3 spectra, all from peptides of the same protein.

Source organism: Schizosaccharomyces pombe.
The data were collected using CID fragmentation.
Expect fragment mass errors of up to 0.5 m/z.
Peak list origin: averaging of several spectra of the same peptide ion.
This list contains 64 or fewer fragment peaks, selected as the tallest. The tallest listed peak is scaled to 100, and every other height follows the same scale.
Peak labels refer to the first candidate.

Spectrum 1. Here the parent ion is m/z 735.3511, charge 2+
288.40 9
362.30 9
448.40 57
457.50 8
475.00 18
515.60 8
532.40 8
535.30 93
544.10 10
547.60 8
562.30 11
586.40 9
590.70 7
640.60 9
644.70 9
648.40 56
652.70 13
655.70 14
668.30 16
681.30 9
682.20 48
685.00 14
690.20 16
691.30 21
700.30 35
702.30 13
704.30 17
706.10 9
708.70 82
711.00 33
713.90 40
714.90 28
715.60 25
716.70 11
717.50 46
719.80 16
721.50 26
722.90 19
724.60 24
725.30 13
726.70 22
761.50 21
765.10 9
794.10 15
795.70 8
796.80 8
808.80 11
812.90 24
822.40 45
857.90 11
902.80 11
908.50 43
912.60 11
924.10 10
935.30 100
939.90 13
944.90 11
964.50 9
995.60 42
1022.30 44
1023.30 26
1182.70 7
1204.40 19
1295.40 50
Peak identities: y3+ 448.40 | y4+ 535.30 | y5+ 648.40 | y6+ 761.50 | y7+ 908.50 | y8+ 995.60 | y10++ 590.70 | b5+ 562.30 | b7+ 822.40 | b10+ 1182.70 | b6-H2O+ 691.30 | a6+ 681.30
Likeliest peptide: C[Pyro-carbamidomethyl]M[Oxidation]ALSFIISC[Carbamidomethyl]IR
Match confidence: high, 99%

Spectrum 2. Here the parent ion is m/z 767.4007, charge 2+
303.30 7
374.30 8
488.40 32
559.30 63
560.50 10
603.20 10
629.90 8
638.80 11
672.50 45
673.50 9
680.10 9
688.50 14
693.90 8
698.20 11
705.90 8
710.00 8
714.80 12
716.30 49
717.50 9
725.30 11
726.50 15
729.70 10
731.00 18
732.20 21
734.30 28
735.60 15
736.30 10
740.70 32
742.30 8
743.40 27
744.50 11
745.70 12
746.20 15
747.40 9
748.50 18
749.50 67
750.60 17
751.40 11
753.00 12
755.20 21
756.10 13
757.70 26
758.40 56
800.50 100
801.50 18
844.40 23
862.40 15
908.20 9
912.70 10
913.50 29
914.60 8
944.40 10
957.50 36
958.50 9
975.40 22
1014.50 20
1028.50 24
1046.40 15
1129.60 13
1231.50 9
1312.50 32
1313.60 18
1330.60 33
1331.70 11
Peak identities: y3+ 303.30 | y4+ 374.30 | y5+ 488.40 | y6+ 559.30 | y7+ 672.50 | y8+ 743.40 | y9+ 800.50 | y10+ 913.50 | y11+ 1014.50 | y12+ 1129.60 | y13++ 638.80 | y14++ 688.50 | b7+ 734.30 | b9+ 862.40 | b10+ 975.40 | b11+ 1046.40 | b13+ 1231.50 | b14+ 1330.60 | y13-H2O++ 629.90 | b6-H2O+ 603.20 | b7-H2O+ 716.30 | b9-H2O+ 844.40 | b10-H2O+ 957.50 | b11-H2O+ 1028.50 | precursor-H2O++ 758.40 | y7+ iso1 673.50 | y8+ iso1 744.50 | y9+ iso1 801.50 | y10+ iso1 914.60 | b10-H2O+ iso1 958.50 | b14+ iso1 1331.70
Likeliest peptide: GTVM[Oxidation]DTLGAIANAVGK
Match confidence: high, 99%

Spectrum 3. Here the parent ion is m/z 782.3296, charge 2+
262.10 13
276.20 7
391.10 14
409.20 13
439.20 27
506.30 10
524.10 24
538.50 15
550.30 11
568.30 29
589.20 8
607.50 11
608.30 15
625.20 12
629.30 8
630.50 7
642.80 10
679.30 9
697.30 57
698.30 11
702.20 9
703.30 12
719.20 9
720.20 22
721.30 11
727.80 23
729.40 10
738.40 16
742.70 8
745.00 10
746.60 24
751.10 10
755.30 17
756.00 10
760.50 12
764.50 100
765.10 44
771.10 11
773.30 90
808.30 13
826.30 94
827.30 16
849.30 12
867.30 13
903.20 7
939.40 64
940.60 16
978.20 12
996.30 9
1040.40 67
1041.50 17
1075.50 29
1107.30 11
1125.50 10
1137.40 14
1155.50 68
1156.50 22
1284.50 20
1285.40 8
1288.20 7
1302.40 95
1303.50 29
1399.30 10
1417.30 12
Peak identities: y2+ 276.20 | y3+ 439.20 | y4+ 568.30 | y5+ 697.30 | y6+ 826.30 | y7+ 939.40 | y8+ 1040.40 | y9+ 1155.50 | y10+ 1302.40 | y11++ 702.20 | b2+ 262.10 | b3+ 409.20 | b4+ 524.10 | b5+ 625.20 | b6+ 738.40 | b7+ 867.30 | b8+ 996.30 | b9+ 1125.50 | y4-H2O+ 550.30 | y5-H2O+ 679.30 | y6-H2O+ 808.30 | y10-H2O+ 1284.50 | b3-H2O+ 391.10 | b6-H2O+ 720.20 | b7-H2O+ 849.30 | precursor-H2O++ 773.30 | y5+ iso1 698.30 | b6-H2O+ iso1 721.30 | y6+ iso1 827.30 | y7+ iso1 940.60 | y8+ iso1 1041.50 | y9+ iso1 1156.50 | y10-H2O+ iso1 1285.40 | y10+ iso1 1303.50
Likeliest peptide: C[Carbamidomethyl]TFDTLEEEYEK
Match confidence: high, 99%

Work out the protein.
Probable importin subunit beta-4 (kap123, O60100).

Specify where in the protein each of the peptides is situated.
CMALSFIISCIR (272-283), GTVMDTLGAIANAVGK (530-545), CTFDTLEEEYEK (744-755).

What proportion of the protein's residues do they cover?
The coverage comes to 40 of 1067 residues, or 4%.